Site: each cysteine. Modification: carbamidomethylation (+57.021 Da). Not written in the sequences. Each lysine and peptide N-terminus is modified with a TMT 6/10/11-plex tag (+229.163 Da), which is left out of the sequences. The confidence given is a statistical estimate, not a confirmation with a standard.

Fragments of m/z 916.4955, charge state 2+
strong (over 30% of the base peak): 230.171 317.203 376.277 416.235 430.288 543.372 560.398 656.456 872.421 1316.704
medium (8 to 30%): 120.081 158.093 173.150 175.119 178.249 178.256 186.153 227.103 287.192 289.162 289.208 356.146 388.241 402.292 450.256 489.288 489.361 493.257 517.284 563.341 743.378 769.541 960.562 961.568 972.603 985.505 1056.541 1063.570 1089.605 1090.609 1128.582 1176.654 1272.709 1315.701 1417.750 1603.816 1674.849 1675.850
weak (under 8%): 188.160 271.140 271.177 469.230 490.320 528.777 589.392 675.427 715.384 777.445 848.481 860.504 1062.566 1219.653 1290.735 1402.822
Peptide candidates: {"GETPEEIAAFAQALR": "99%"}
Formula: C78[13C]4H131N20[15N]O26 | Calculated monoisotopic mass: 1830.9679 Da | Share of listed intensity explained: 39% | Cleavages seen: 8 of 14 | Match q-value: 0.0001 | Taxon: Desulfitobacterium hafniense | Neutral mass: 1830.976 Da
Annotated peaks: 120.08 is imm(F) | 158.09 is y1-NH3 | 175.12 is y1 | 230.17 is whole tag | 271.14 is int AQA | 271.18 is y2-NH3 | 287.19 is b1 | 356.15 is int PEE | 388.24 is a2 | 416.24 is b2 | 469.23 is int PEEI | 489.29 is a3 | 517.28 is b3 | 715.38 is a5 | 743.38 is b5 | 872.42 is b6 | 960.56 is y9 | 961.57 is y9 M+1 | 985.51 is b7 | 1056.54 is b8 | 1089.61 is y10 | 1090.61 is y10 M+1 | 1315.70 is y12
Looks chimeric with: SLLLLSDNADALK (2+), giving 376.28 is y1 | 430.29 is b2 | 489.36 is y2 | 543.37 is b3 | 560.40 is y3 | 656.46 is b4 | 675.43 is y4 | 769.54 is b5 | 860.50 is y6 | 1062.57 is y8

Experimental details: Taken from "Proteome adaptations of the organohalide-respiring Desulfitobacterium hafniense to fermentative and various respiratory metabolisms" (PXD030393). The specimen is from Desulfitobacterium hafniense DCB-2. Recorded for this sample: strain: DCB-2; material: cells; extract: OFF-Gel peptide fraction; fraction: 01. Protein digestion was performed with trypsin. Precursors were fragmented using HCD; instrument: Orbitrap Fusion Lumos.